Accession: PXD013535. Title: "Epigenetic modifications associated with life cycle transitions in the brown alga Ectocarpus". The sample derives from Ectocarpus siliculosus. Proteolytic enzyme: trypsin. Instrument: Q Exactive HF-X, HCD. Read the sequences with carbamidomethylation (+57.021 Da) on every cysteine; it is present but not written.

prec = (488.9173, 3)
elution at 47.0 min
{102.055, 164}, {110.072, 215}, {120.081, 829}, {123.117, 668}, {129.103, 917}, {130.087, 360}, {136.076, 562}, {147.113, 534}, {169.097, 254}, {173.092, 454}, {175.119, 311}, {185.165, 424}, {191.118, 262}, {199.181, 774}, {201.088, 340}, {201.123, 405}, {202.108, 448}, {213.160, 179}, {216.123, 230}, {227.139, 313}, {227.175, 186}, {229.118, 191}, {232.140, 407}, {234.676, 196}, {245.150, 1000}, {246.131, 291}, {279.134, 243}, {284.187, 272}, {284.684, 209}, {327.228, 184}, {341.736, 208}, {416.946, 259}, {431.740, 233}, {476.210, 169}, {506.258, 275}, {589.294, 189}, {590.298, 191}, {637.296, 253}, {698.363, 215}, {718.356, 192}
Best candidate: AELVATATAMSQSGK
Chance of being right: 90%
Other candidates: none close
Calculated mass: 1463.7290 Da
Precursor error: +0.7 ppm
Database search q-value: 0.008
Protein: fructose-bisphosphate aldolase (FBA1, D7FPZ7)
Position in protein: 69-83
Measured neutral mass: 1463.730 Da
Peak assignments: y1 at 147.113; y5 at 506.258; y6 at 637.296; b2 at 201.088; y1-H2O at 129.103; y1-NH3 at 130.087; a2 at 173.092; immonium E at 102.055